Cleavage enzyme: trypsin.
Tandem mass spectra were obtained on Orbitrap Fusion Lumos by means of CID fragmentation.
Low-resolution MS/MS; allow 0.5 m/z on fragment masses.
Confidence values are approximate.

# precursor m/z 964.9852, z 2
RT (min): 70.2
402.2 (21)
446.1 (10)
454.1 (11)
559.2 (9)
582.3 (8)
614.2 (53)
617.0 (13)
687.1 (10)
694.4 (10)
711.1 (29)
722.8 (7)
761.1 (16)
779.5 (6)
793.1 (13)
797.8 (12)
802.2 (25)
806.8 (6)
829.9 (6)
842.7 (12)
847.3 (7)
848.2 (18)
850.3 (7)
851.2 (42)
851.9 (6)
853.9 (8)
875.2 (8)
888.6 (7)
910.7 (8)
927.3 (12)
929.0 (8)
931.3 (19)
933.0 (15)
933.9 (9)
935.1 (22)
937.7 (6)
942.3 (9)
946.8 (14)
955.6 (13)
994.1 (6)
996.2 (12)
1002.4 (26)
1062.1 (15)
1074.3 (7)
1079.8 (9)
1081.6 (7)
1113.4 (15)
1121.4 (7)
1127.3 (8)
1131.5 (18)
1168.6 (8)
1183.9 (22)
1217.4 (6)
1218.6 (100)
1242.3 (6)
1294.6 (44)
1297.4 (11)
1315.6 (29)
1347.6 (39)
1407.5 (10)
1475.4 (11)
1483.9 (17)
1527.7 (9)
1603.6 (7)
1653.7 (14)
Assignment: LLVQQEPDASSFPN[Deamidated]GGIR (98%)
Modifications: deamidation on N14; Molecular formula: C84H133N23O29; Calculated monoisotopic mass: 1927.9640 Da; Share of listed intensity explained: 46%; Bond coverage: 11 of 17; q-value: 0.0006; Precursor neutral mass: 1927.956 Da; Stretches of unproven order: D8-A9, P13-N14, G15-R18
Labelled peaks:
402.2 (21) y4
446.1 (10) none
454.1 (11) b4
559.2 (9) none
582.3 (8) b5
614.2 (53) y6
617.0 (13) none
687.1 (10) none
694.4 (10) b6-NH3
711.1 (29) b6
722.8 (7) none
761.1 (16) y7
779.5 (6) none
793.1 (13) none
797.8 (12) none
802.2 (25) y15²⁺
806.8 (6) none
829.9 (6) none
842.7 (12) none
847.3 (7) none
848.2 (18) y8
850.3 (7) none
851.2 (42) none
851.9 (6) y16²⁺
853.9 (8) none
875.2 (8) none
888.6 (7) none
910.7 (8) none
927.3 (12) none
929.0 (8) none
931.3 (19) none
933.0 (15) none
933.9 (9) none
935.1 (22) y9
937.7 (6) none
942.3 (9) none
946.8 (14) none
955.6 (13) none
994.1 (6) b9
996.2 (12) none
1002.4 (26) none
1062.1 (15) none
1074.3 (7) none
1079.8 (9) none
1081.6 (7) b10
1113.4 (15) none
1121.4 (7) y11
1127.3 (8) none
1131.5 (18) none
1168.6 (8) b11
1183.9 (22) none
1217.4 (6) none
1218.6 (100) y12
1242.3 (6) none
1294.6 (44) none
1297.4 (11) b12-H2O
1315.6 (29) b12
1347.6 (39) y13
1407.5 (10) none
1475.4 (11) y14
1483.9 (17) none
1527.7 (9) b14
1603.6 (7) y15
1653.7 (14) none